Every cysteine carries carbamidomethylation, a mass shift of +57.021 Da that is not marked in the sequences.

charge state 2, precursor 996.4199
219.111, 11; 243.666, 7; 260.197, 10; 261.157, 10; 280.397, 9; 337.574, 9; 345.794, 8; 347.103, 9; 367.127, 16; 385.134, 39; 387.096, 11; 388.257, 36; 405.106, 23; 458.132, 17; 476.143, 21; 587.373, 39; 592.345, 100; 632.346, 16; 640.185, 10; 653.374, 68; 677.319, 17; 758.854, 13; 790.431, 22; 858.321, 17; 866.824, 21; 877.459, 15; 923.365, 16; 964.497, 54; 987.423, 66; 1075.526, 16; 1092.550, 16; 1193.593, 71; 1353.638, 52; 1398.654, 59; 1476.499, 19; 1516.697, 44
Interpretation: EDCAYCTQSSHHQGAIK
Confidence in the match: almost certain, 99%
Other possibilities: none close
Modified residues: only the fixed ones | Error: -0.5 ppm | Bonds covered: 13 of 16 | From protein: Biotin synthase (bioB, O25956) | Protein's organism: Helicobacter pylori | Order taken from the database: E1-C3, G14-A15
Peaks accounted for: {"y2": 260.197, "y4": 388.257, "y6": 653.374, "y7": 790.431, "y8": 877.459, "y9": 964.497, "y10": 1092.550, "y11": 1193.593, "y12": 1353.638, "y12^2": 677.319, "y13": 1516.697, "y13^2": 758.854, "b3": 405.106, "b4": 476.143, "b12": 1476.499, "b15^2": 866.824, "b16^2": 923.365, "y10-NH3": 1075.526, "b3-H2O": 387.096, "b4-H2O": 458.132, "b15-NH3^2": 858.321, "p-H2O^2": 987.423, "internal DCA": 347.103}

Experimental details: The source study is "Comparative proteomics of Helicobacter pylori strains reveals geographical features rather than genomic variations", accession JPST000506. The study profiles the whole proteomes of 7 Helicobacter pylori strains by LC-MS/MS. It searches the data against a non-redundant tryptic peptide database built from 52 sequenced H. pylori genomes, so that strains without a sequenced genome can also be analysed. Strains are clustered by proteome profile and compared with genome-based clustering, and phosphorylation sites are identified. Sample conditions: organism: Helicobacter pylori. The digest was prepared with trypsin.